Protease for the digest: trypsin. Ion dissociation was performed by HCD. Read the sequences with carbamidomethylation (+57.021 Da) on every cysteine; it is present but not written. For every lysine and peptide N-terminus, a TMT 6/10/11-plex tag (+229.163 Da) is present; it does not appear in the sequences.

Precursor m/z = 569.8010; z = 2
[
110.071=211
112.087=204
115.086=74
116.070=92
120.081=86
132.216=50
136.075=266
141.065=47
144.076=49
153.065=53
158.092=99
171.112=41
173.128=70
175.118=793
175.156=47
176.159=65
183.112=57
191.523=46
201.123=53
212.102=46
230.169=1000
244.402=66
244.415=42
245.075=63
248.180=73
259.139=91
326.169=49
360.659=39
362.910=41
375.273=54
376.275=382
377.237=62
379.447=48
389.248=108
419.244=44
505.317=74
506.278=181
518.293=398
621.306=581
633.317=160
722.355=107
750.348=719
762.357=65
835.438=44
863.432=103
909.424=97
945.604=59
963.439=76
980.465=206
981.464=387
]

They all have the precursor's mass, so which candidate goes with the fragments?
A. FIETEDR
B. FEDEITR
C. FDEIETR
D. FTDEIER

B (FEDEITR). Matched b and y fragment ions: 3 for A, 10 for B, 6 for C and 5 for D.

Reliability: 99%
Fragment ions: 175.118: y1, 389.248: y3, 518.293: y4, 633.317: y5, 762.357: y6, 377.237: b1, 506.278: b2, 621.306: b3, 750.348: b4, 863.432: b5, 158.092: y1-NH3, 259.139: y2-NH3, 722.355: a4, 835.438: a5, 245.075: ED internal, 112.087: R-NH3 immonium, 120.081: F immonium, 230.169: cleaved tag